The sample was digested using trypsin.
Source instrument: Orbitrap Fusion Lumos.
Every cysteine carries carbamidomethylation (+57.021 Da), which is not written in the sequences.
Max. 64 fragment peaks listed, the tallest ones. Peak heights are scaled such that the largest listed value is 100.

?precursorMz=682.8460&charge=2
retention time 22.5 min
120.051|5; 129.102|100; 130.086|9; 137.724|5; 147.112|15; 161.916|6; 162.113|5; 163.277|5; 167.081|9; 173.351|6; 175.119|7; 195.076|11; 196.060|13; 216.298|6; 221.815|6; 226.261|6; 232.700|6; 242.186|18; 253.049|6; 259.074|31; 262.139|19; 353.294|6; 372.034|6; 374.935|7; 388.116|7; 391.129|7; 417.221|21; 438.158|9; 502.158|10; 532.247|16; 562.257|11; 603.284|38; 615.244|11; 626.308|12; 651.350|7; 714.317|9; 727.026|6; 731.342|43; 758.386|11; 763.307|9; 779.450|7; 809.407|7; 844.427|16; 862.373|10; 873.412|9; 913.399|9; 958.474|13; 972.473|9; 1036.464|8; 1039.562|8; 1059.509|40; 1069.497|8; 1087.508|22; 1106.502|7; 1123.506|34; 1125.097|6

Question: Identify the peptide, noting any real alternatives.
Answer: LKSYDHM[Oxidation]LVDK
Posterior probability: 99%

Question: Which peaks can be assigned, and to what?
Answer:
y1-H2O 129.102
y9-CH4SO 1059.509
y9 1123.506
y2 262.139
b2 242.186
y1 147.112
y10²⁺ 626.308
y6 758.386
y9²⁺ 562.257
y1-NH3 130.086
y7 873.412
y8-CH4SO 972.473
Another precursor seems to contribute: EM[Oxidation]ENLQADNQR, 2+, precursor 682.30. Ions: y1 175.119, y3 417.221, y4 532.247, y5 603.284, y6 731.342, y7 844.427, y8 958.474, y9 1087.508